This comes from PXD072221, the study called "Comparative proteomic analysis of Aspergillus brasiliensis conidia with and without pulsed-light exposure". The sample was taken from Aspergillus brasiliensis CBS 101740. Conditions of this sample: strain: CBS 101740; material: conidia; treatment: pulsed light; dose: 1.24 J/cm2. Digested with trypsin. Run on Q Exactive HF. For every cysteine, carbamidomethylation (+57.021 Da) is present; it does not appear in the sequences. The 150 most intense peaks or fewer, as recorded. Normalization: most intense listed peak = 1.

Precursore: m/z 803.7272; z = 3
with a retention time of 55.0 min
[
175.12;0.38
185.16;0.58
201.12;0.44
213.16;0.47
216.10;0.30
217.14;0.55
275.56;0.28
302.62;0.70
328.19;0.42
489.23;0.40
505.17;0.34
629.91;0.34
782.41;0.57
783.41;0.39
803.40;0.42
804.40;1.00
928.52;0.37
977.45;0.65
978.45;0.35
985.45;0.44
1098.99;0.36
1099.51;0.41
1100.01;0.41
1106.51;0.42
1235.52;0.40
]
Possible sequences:
  LVDITKDFELEESEEEKAER: 90%
Elemental formula: C103H165N25O41
Calculated mass: 2408.1595 Da
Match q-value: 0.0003
Observed mass: 2408.160 Da
Residues whose order the peaks leave open: L1-V2, I4-L10, S13-E19
What each peak is: 977.45 y8, 185.16 a2, 213.16 b2, 328.19 b3, 1106.51 y9, 489.23 y8 2+, 1235.52 y10, 175.12 y1, 1098.99 y18 2+, 978.45 y8 isotope